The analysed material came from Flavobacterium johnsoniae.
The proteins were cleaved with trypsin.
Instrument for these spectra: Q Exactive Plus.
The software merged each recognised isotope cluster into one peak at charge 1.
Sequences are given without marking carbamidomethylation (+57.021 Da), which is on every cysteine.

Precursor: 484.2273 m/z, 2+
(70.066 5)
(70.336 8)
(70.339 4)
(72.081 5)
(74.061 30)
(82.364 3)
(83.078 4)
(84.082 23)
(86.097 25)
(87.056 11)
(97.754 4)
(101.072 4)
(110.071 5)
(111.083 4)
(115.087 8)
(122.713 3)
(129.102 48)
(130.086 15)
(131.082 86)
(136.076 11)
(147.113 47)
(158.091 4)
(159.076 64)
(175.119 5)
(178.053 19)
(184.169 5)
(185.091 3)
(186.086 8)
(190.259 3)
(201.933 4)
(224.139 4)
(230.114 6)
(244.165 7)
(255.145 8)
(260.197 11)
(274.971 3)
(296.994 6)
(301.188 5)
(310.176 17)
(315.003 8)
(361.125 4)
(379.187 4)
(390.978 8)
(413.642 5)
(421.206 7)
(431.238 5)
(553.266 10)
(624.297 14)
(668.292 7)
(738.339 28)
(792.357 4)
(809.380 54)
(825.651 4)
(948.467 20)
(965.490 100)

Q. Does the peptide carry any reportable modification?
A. Nope.

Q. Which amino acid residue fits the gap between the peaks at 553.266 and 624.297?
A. The gap amounts to 71.031; the matching residue is alanine (A) at residue mass 71.037.

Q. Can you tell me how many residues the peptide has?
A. Length: 9 residues.

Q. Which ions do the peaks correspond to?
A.
- y1, 147.11
- y2, 310.18
- y4, 553.27
- y5, 624.30
- y6, 738.34
- y7, 809.38
- b2, 159.08
- b3, 230.11
- y1-H2O, 129.10
- y1-NH3, 130.09
- y3-H2O, 421.21
- y7-NH3, 792.36
- a2, 131.08
- int(AN-CO), 158.09
- int(AN), 186.09
- K-NH3 immonium, 84.08
- N immonium, 87.06
- Y immonium, 136.08

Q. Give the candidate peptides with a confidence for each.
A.
1) SAANANEYK | very high

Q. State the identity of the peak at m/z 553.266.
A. Peak at m/z 553.266, assigned y4: the last 4 residues (NEYK), charge 1+.